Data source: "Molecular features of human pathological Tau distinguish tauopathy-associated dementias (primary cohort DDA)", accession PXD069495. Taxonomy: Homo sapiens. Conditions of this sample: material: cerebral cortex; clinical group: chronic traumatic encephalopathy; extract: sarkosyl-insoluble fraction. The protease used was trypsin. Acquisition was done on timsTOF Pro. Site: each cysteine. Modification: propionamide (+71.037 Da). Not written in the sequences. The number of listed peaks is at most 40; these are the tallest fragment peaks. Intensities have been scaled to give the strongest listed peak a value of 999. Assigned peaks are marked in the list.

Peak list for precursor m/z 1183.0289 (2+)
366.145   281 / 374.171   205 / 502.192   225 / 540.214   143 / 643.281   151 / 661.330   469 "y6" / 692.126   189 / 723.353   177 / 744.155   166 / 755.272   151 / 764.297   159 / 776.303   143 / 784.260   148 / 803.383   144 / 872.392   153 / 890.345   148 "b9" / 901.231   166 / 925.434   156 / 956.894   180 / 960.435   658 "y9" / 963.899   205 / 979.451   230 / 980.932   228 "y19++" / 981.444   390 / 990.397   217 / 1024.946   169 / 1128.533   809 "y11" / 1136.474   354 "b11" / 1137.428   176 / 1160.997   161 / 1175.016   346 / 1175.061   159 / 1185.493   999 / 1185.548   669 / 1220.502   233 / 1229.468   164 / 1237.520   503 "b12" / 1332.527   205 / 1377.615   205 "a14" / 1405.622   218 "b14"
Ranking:
  ETSSPGTDDVFTPAPSDSPSSQR | 0.90
Mods: none
Mass error: +3.3 ppm
Explained intensity: 33%
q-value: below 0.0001
Residues whose order the peaks leave open: E1-S4, P5-D9, V10-F11, P13-A14, P15-D17, S18-R23